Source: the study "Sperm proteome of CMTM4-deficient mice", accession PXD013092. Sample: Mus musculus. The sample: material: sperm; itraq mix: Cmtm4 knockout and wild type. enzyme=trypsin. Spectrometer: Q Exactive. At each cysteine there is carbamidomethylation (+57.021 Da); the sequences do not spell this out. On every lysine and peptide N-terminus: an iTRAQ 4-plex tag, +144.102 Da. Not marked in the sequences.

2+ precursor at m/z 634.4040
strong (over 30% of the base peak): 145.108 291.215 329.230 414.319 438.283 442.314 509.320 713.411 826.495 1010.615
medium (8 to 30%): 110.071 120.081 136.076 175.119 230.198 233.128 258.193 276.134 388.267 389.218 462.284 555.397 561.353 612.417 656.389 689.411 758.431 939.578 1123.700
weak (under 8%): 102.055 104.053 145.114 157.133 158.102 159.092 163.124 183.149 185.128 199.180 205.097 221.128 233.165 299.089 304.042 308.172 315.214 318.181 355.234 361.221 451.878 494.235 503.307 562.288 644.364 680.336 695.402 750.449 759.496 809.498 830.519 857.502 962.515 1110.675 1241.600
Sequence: IAILGFAFK (confidence 0.99)
Mods: only the fixed ones
Calculated mass: 1266.7944 Da
Matched intensity: 76%
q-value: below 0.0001
Protein: UDP-glucose 6-dehydrogenase (Ugdh, O70475)
Position in protein: 331-339
Taxon: Mus musculus
Measured neutral mass: 1266.793 Da
Order not shown by the fragments: none
Peaks accounted for: 291.215 = y(1), 438.283 = y(2), 509.320 = y(3), 656.389 = y(4), 713.411 = y(5), 826.495 = y(6), 939.578 = y(7), 1010.615 = y(8), 258.193 = b(1), 329.230 = b(2), 442.314 = b(3), 555.397 = b(4), 612.417 = b(5), 830.519 = b(7), 230.198 = a(1), 414.319 = a(3), 157.133 = int. AI-CO, 185.128 = int. AI, 205.097 = int. GF, 276.134 = int. GFA, 318.181 = int. LGF, 355.234 = int. AILG, 389.218 = int. LGFA, 120.081 = Imm-F, 145.108 = tag ion